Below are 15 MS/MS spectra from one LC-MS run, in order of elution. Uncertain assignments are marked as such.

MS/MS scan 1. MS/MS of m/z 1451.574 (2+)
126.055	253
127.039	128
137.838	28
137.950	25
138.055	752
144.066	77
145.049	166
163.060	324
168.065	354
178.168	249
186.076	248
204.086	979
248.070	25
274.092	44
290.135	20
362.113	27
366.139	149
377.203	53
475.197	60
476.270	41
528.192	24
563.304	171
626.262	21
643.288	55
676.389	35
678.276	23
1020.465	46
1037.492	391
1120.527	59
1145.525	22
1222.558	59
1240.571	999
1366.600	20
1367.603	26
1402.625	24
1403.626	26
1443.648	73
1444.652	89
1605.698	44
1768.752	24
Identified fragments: 377.203 [y3 +TEK]; 476.270 [y4 +V]; 563.304 [y5 +S]; 676.389 [y6 +I]; 248.070 [b2 +SC(cam)]; 362.113 [b3 +N]; 475.197 [b4 +I]; 643.288 [b6-H2O]; 138.055 [oxonium HexNAc fragment]; 144.066 [oxonium HexNAc fragment]; 168.065 [oxonium HexNAc-2H2O]; 186.076 [oxonium HexNAc-H2O]; 204.086 [oxonium HexNAc]; 366.139 [oxonium HexHexNAc]; 528.192 [oxonium Hex2HexNAc]; 1037.492 [Y0]; 1240.571 [Y1]; 1443.648 [Y2]; 1605.698 [Y3]; 1444.652 [Y2 13C]
Shortlist:
1) SC(cam)NISVTEK with an N-glycan of about 1865 Da, composition not settled (good, 90%)
Precursor neutral mass: 2901.133 Da

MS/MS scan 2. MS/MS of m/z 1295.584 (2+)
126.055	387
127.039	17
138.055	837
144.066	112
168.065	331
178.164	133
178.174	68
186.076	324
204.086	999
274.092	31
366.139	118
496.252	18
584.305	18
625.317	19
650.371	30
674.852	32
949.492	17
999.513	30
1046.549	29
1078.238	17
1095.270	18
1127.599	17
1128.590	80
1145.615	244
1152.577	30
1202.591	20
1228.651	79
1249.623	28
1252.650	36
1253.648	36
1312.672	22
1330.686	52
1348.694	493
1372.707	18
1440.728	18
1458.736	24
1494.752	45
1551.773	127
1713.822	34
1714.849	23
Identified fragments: 650.371 [y6]; 949.492 [y9 +GNQ]; 1046.549 [y10 +P]; 496.252 [b5]; 999.513 [b10]; 138.055 [oxonium HexNAc fragment]; 144.066 [oxonium HexNAc fragment]; 168.065 [oxonium HexNAc-2H2O]; 186.076 [oxonium HexNAc-H2O]; 204.086 [oxonium HexNAc]; 366.139 [oxonium HexHexNAc]; 674.852 [Y1²⁺]; 1145.615 [Y0]; 1348.694 [Y1]; 1494.752 [Y1+Fuc]; 1551.773 [Y2]; 1713.822 [Y3]
Shortlist:
1) VPGN(HexNAc4Hex3Fuc1)QTSTTLK (good, 90%)
Mods: an N-glycan of composition HexNAc4Hex3Fuc1 on N4 | Calculated mass: 2589.1427 Da | Share of listed intensity explained: 76% | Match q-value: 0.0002 | Precursor neutral mass: 2589.153 Da | Stretches of unproven order: G3-Q5, T6-L10

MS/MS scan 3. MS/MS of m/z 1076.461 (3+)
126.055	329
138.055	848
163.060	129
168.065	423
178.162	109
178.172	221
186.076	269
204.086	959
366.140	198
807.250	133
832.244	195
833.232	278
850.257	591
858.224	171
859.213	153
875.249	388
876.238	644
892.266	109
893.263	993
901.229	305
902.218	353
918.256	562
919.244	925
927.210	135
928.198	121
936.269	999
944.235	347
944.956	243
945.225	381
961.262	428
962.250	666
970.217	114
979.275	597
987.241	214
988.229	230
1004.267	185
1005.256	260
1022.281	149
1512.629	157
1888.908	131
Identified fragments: -
Shortlist: not identified
Precursor neutral mass: 3226.361 Da

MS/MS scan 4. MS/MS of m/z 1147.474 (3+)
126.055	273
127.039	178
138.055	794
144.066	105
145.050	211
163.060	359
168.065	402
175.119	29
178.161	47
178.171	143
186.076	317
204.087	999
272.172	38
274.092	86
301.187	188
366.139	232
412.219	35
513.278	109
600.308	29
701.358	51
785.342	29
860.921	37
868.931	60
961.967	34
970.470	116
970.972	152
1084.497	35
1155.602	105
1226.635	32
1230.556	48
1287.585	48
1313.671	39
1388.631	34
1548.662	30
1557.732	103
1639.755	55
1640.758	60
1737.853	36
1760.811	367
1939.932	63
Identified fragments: 175.119 [y1 +R]; 272.172 [y2 +P]; 513.278 [y5 +PGS]; 600.308 [y6 +S]; 701.358 [y7 +T]; 1084.497 [y11]; 138.055 [oxonium HexNAc fragment]; 144.066 [oxonium HexNAc fragment]; 168.065 [oxonium HexNAc-2H2O]; 186.076 [oxonium HexNAc-H2O]; 204.087 [oxonium HexNAc]; 274.092 [oxonium NeuAc-H2O]; 366.139 [oxonium HexHexNAc]; 1557.732 [Y0]; 1760.811 [Y1]
Shortlist:
1) VIC(cam)TGPNDTSPGSPR plus an N-glycan near 1882 Da; its composition is open, taking the precursor as the M+1 isotope peak (good, 90%)
Precursor neutral mass: 3439.400 Da

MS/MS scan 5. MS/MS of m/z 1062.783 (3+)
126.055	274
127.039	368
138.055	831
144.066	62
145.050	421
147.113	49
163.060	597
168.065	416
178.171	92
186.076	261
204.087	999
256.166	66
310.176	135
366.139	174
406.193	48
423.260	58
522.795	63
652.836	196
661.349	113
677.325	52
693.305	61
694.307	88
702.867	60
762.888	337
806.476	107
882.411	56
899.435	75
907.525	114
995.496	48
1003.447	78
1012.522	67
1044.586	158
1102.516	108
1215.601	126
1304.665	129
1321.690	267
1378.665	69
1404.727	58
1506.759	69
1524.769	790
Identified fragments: 147.113 [y1 +K]; 310.176 [y2 +Y]; 423.260 [y3 +I]; 806.476 [y7]; 907.525 [y8 +T]; 1044.586 [y9 +H]; 522.795 [y9²⁺]; 899.435 [b8]; 1012.522 [b9 +I]; 882.411 [b8-NH3]; 995.496 [b9-NH3]; 138.055 [oxonium HexNAc fragment]; 144.066 [oxonium HexNAc fragment]; 168.065 [oxonium HexNAc-2H2O]; 186.076 [oxonium HexNAc-H2O]; 204.087 [oxonium HexNAc]; 366.139 [oxonium HexHexNAc]; 661.349 [Y0²⁺]; 762.888 [Y1²⁺]; 1321.690 [Y0]; 1524.769 [Y1]
Shortlist:
1) YN(HexNAc2Hex9)HTGQVVIYK (good, 90%)
Mods: an N-glycan of composition HexNAc2Hex9 on N2 | Calculated mass: 3185.3168 Da | Share of listed intensity explained: 64% | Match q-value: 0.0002 | Taxon: Mus musculus | Precursor neutral mass: 3185.327 Da | Stretches of unproven order: Y1-N2, G5-V8

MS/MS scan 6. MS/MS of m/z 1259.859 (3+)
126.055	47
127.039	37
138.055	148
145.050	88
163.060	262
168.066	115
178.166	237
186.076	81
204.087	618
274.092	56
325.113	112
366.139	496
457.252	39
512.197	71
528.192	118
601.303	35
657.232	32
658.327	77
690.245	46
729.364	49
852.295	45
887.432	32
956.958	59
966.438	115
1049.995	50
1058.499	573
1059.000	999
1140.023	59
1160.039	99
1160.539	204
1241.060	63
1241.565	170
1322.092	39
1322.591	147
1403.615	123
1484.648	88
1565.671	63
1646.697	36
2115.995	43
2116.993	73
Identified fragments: 457.252 [y4]; 601.303 [y6 +GS]; 658.327 [y7 +G]; 729.364 [y8 +A]; 887.432 [y10 +SA]; 138.055 [oxonium HexNAc fragment]; 168.066 [oxonium HexNAc-2H2O]; 186.076 [oxonium HexNAc-H2O]; 204.087 [oxonium HexNAc]; 366.139 [oxonium HexHexNAc]; 528.192 [oxonium Hex2HexNAc]; 956.958 [Y0²⁺]; 1058.499 [Y1²⁺]; 1160.039 [Y2²⁺]; 1241.060 [Y3²⁺]; 1322.092 [Y4²⁺]; 2115.995 [Y1]; 1059.000 [Y1²⁺ 13C]; 1160.539 [Y2²⁺ 13C]; 1241.565 [Y3²⁺ 13C]; 2116.993 [Y1 13C]
Shortlist:
1) ALPGGTDNASAASAAGGSGPQR carrying about 1865 Da of N-glycan of unsettled composition (good, 90%)
Precursor neutral mass: 3776.555 Da

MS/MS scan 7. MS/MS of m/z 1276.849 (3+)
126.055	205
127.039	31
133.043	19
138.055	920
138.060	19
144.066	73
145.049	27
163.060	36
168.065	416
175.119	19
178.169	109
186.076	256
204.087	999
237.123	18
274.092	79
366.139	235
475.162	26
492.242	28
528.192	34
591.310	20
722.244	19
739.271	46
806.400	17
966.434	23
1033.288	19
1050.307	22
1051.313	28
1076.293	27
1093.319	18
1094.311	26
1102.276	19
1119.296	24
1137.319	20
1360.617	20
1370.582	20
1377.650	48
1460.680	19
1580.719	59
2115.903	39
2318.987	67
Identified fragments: -
Shortlist: unassigned
Precursor neutral mass: 3827.525 Da

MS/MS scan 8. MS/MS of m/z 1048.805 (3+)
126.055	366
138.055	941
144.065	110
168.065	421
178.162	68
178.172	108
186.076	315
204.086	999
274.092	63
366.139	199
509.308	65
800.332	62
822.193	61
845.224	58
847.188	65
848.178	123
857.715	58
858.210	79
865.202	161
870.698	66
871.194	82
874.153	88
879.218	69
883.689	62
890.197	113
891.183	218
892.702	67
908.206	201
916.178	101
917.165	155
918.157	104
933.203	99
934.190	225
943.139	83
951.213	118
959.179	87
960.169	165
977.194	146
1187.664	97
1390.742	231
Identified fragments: -
Shortlist: none found
Precursor neutral mass: 3143.393 Da

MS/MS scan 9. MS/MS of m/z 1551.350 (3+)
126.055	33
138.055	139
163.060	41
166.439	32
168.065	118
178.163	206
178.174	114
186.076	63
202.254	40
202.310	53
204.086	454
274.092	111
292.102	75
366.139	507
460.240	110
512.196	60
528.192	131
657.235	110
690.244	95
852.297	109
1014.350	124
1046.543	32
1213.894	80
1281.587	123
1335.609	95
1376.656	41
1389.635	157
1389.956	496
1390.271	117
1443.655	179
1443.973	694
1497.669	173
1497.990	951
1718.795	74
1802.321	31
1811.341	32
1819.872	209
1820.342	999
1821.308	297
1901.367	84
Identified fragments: -
Shortlist: unassigned
Precursor neutral mass: 4651.028 Da

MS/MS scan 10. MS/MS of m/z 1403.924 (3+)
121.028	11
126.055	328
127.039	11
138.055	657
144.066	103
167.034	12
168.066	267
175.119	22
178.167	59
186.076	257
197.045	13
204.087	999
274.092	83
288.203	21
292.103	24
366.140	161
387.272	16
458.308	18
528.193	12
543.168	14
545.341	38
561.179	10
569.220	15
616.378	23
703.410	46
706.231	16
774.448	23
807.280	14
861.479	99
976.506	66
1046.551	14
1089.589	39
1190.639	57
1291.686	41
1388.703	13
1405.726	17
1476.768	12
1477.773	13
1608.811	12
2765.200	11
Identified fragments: -
Shortlist: unknown
Precursor neutral mass: 4208.750 Da

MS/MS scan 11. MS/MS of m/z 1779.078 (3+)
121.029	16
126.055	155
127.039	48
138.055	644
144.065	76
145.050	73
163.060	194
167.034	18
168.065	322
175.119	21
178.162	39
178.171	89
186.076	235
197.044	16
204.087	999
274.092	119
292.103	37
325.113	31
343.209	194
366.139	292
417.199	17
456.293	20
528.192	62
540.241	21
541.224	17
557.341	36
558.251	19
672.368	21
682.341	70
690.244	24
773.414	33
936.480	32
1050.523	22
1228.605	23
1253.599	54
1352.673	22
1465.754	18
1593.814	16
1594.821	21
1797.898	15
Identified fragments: -
Shortlist: unassigned
Precursor neutral mass: 5334.212 Da

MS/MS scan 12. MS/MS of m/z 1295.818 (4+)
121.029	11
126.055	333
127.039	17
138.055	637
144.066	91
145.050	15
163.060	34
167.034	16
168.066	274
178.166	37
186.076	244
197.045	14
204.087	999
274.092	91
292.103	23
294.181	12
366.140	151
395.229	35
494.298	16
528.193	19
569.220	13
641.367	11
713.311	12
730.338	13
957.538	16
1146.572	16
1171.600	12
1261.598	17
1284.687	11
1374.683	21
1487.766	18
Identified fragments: -
Shortlist: no confident match
Precursor neutral mass: 5179.243 Da

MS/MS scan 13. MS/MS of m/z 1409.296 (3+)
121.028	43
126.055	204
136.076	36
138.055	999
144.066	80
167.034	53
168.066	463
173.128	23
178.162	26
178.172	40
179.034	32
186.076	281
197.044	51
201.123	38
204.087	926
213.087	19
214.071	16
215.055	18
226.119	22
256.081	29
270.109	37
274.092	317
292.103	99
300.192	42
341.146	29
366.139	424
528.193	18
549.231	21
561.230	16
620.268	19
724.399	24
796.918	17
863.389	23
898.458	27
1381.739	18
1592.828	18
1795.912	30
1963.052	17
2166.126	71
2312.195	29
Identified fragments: 724.399 [y6]; 1592.828 [y15]; 796.918 [y15²⁺]; 201.123 [b2 +TV]; 300.192 [b3 +V]; 173.128 [a2]; 138.055 [oxonium HexNAc fragment]; 144.066 [oxonium HexNAc fragment]; 168.066 [oxonium HexNAc-2H2O]; 186.076 [oxonium HexNAc-H2O]; 204.087 [oxonium HexNAc]; 274.092 [oxonium NeuAc-H2O]; 292.103 [oxonium NeuAc]; 366.139 [oxonium HexHexNAc]; 528.193 [oxonium Hex2HexNAc]; 1963.052 [Y0]; 2166.126 [Y1]; 2312.195 [Y1+Fuc]
Shortlist:
1) TVVAPSTEGGLN(HexNAc5Hex5Fuc1NeuAc1)LTSTFLR (good, 90%)
Mods: an N-glycan of composition HexNAc5Hex5Fuc1NeuAc1 on N12 | Calculated mass: 4224.8565 Da | Share of listed intensity explained: 83% | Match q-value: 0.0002 | Taxon: Mus musculus | Precursor neutral mass: 4224.866 Da | Stretches of unproven order: T1-V2, P5-L13, T14-R19

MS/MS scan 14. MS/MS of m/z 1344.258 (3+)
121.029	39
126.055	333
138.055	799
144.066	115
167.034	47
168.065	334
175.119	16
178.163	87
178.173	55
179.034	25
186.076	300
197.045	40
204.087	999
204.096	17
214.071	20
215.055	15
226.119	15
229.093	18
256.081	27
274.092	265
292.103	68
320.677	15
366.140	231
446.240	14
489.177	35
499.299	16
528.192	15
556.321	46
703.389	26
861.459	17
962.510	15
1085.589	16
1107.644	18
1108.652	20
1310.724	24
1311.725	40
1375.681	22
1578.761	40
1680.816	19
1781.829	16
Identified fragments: -
Shortlist: unidentified
Precursor neutral mass: 4029.752 Da

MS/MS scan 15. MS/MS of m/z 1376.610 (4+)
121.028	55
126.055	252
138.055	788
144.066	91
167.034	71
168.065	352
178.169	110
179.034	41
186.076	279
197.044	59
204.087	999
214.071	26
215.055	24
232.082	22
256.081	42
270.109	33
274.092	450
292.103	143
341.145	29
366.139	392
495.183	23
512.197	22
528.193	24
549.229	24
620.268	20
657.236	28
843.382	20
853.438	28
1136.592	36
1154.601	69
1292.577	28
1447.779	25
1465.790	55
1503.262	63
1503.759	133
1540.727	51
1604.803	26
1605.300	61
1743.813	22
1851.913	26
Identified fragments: -
Shortlist: no confident match
Precursor neutral mass: 5502.411 Da

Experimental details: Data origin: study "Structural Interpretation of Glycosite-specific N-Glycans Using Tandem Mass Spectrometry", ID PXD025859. The sample: organism: Mus musculus; material: brain; treatment: untreated; extract: C18 desalting, MAX then HILIC glycopeptide enrichment. Proteolytic enzyme: trypsin. Spectra were recorded on Orbitrap Fusion Lumos using HCD fragmentation.